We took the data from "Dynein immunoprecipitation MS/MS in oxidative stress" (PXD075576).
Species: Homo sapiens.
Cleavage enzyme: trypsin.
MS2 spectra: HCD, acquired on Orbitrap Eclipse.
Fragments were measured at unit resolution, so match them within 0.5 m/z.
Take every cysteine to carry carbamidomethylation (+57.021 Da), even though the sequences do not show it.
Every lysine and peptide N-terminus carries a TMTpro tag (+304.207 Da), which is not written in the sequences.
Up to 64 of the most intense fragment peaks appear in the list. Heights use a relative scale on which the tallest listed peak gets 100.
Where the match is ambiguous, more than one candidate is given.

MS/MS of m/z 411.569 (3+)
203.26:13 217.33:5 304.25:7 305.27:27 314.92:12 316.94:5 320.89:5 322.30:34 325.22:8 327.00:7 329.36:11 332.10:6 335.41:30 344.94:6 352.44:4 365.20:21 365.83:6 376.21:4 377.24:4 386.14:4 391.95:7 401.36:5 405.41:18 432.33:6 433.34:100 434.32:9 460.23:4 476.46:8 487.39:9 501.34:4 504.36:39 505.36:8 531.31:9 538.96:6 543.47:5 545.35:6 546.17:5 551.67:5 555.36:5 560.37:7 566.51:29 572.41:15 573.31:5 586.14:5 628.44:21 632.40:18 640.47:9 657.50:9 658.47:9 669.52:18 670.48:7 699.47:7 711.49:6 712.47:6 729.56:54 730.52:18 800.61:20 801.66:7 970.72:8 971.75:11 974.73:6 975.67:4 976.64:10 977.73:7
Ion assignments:
304.25: y2
632.40: y5
316.94: y5²⁺
487.39: b2-NH3
476.46: a2
365.20: y6²⁺ or b4²⁺
504.36: y4 or b2
729.56: b4 or y6
Putative peptide: AQPQLSER
Posterior probability: 95%
Not ruled out: none close
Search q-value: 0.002
Source protein: F-box/WD repeat-containing protein 5 (FBXW5, Q969U6)
Location: 314-321
Species: Homo sapiens
Observed mass: 1231.685 Da